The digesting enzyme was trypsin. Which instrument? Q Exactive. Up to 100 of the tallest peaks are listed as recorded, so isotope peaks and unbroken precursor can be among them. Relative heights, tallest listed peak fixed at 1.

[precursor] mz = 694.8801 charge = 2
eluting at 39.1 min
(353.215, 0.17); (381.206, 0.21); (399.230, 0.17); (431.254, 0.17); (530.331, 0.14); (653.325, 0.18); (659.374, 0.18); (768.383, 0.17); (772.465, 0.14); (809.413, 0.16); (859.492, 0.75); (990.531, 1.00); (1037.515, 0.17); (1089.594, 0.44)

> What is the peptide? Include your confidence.
#1 EGLVMSLEVNIGK - almost certain, 99%

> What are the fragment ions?
431.254  y4+
530.331  y5+
659.374  y6+
772.465  y7+
859.492  y8+
990.531  y9+
1089.594  y10+
399.230  b4+
381.206  b4-H2O+